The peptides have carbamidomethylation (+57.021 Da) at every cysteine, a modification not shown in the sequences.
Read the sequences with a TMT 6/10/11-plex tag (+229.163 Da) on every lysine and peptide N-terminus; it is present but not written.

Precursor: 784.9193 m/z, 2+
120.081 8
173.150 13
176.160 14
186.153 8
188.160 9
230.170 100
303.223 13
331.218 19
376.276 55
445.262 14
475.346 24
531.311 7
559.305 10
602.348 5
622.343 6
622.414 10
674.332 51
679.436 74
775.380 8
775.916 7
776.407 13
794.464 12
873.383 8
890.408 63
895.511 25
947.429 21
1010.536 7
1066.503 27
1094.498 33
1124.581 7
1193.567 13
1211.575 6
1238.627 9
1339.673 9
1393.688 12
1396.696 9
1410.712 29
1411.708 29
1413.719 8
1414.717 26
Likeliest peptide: TNNDTDGFVK (0.99)
Modifications: only the fixed ones; Calculated monoisotopic mass: 1567.8248 Da; Mass error: -0.5 ppm; Share of listed intensity explained: 78%; Cleavages seen: 9 of 9; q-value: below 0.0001; Source protein: Dihydrolipoyl dehydrogenase (Dld, Q9VVL7); Organism: Drosophila melanogaster; Neutral mass: 1567.824 Da; Order not fixed by the main ion series: none
Peak annotations: {"imm F": 120.081, "tag ion": 230.170, "a1": 303.223, "b1": 331.218, "y1": 376.276, "b2": 445.262, "y2": 475.346, "a3": 531.311, "b3": 559.305, "y3": 622.414, "b4": 674.332, "y4": 679.436, "b5": 775.380, "precursor-H2O++": 775.916, "precursor-NH3++": 776.407, "y5": 794.464, "b6-NH3": 873.383, "b6": 890.408, "y6": 895.511, "b7": 947.429, "y7": 1010.536, "a8": 1066.503, "b8": 1094.498, "y8": 1124.581, "b9": 1193.567, "y9": 1238.627}

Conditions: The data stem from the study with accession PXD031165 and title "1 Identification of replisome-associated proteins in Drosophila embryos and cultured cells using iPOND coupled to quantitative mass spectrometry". The biological source of the sample is Drosophila melanogaster. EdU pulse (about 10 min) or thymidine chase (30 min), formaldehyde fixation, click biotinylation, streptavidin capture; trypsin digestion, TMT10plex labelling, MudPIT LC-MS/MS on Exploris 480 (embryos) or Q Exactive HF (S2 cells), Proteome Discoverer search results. Peptides were produced with trypsin as the protease. MS/MS fragmentation: HCD.